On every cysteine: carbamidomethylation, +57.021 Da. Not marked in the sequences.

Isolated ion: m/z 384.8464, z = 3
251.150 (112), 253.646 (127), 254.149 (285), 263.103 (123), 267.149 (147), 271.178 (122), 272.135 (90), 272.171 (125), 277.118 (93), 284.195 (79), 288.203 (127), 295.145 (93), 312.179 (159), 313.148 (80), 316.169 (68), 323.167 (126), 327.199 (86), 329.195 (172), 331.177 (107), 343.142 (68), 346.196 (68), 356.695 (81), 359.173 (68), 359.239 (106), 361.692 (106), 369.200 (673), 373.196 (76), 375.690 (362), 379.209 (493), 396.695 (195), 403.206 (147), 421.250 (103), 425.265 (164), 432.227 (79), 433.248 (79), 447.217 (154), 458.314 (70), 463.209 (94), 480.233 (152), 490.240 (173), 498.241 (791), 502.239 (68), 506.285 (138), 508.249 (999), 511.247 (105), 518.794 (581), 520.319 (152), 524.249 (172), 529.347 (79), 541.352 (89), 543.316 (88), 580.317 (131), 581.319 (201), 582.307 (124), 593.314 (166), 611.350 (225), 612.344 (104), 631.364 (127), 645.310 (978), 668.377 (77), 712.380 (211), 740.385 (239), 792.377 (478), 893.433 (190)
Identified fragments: 312.179 y2, 369.200 y3, 498.241 y4, 645.310 y5, 792.377 y6, 396.695 y6++, 893.433 y7, 447.217 y7++, 511.247 y9++, 480.233 y4-H2O, 502.239 y9-H2O++, 343.142 b4-H2O
Interpretation: MGATFFEGHR [99%]
Mods: none; Elemental formula: C51H73N15O14S; Calculated monoisotopic mass: 1151.5182 Da; Share of listed intensity explained: 33%; Bonds covered: 7 of 9; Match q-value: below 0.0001; Stretches of unproven order: G2-A3, H9-R10

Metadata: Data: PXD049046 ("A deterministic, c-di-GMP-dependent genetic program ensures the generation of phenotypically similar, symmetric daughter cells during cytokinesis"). The sample comes from Myxococcus xanthus. Conditions of this sample: material: cells; treatment: biotin 100 µM and cephalexin 35 µg/ml; time: 4 h; medium: 1% CTT liquid medium; extract: streptavidin enrichment of biotinylated proteins, on-bead tryptic digest. The proteins underwent trypsin digestion. MS instrument: Orbitrap Exploris 480 | fragmentation: HCD.